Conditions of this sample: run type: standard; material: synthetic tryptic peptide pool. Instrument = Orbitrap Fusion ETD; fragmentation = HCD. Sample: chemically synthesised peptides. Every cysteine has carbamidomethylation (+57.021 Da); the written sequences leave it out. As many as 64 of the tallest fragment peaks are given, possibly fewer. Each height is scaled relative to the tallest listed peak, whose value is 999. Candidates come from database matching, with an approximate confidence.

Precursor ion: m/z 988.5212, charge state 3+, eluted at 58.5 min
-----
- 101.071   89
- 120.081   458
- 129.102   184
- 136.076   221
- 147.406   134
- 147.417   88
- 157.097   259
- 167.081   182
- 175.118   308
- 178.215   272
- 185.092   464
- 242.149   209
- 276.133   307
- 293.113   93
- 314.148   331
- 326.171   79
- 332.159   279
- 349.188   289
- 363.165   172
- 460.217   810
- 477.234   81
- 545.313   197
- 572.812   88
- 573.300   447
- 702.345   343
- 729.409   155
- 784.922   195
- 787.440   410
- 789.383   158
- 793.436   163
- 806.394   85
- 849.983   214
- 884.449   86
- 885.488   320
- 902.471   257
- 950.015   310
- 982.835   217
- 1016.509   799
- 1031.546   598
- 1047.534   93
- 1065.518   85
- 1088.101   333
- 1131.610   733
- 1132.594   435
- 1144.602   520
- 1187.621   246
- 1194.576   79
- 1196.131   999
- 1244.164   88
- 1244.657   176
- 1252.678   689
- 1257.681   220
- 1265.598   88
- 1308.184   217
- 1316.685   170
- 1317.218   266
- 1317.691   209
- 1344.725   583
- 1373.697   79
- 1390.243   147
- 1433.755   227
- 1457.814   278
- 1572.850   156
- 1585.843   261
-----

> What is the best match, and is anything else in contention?
PSFQLESLYEAIQLSLKNDQNSGLIR
Estimated confidence: 0.99
Competing matches: n/a

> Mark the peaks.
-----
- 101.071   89 [immonium Q]
- 120.081   458 [immonium F]
- 129.102   184 [n/a]
- 136.076   221 [immonium Y]
- 147.406   134 [n/a]
- 147.417   88 [n/a]
- 157.097   259 [a2]
- 167.081   182 [b2-H2O]
- 175.118   308 [y1]
- 178.215   272 [n/a]
- 185.092   464 [b2]
- 242.149   209 [int. QL]
- 276.133   307 [int. FQ]
- 293.113   93 [int. YE]
- 314.148   331 [b3-H2O]
- 326.171   79 [n/a]
- 332.159   279 [b3]
- 349.188   289 [n/a]
- 363.165   172 [int. SFQ]
- 460.217   810 [b4]
- 477.234   81 [int. LYEA]
- 545.313   197 [a5]
- 572.812   88 [y10^2]
- 573.300   447 [b5]
- 702.345   343 [b6]
- 729.409   155 [y13^2]
- 784.922   195 [y14-NH3^2]
- 787.440   410 [y7]
- 789.383   158 [b7]
- 793.436   163 [y14^2]
- 806.394   85 [n/a]
- 849.983   214 [y15^2]
- 884.449   86 [b8-H2O]
- 885.488   320 [y16^2]
- 902.471   257 [b8]
- 950.015   310 [y17^2]
- 982.835   217 [parent-NH3^3]
- 1016.509   799 [y9]
- 1031.546   598 [b18^2]
- 1047.534   93 [b9-H2O]
- 1065.518   85 [b9]
- 1088.101   333 [y19^2]
- 1131.610   733 [y20^2]
- 1132.594   435 [n/a]
- 1144.602   520 [y10]
- 1187.621   246 [y21-NH3^2]
- 1194.576   79 [b10]
- 1196.131   999 [y21^2]
- 1244.164   88 [y22-NH3^2]
- 1244.657   176 [y22-NH3^2 isotope]
- 1252.678   689 [y22^2]
- 1257.681   220 [y11]
- 1265.598   88 [b11]
- 1308.184   217 [y23-NH3^2]
- 1316.685   170 [y23^2]
- 1317.218   266 [n/a]
- 1317.691   209 [n/a]
- 1344.725   583 [y12]
- 1373.697   79 [n/a]
- 1390.243   147 [y24^2]
- 1433.755   227 [y25^2]
- 1457.814   278 [y13]
- 1572.850   156 [n/a]
- 1585.843   261 [y14]
-----

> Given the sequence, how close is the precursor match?
The expected m/z is 988.5206, making the error +0.6 ppm.

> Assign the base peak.
m/z 1196.131 is labelled y21^2, which refers to the last 21 residues (ESLYEAIQLSLKNDQNSGLIR), charge 2+.

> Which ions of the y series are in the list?
y1, y7, y9, y10, y11, y12, y13, y14, y15, y16, y17, y19, y20, y21, y22, y23, y24 and y25.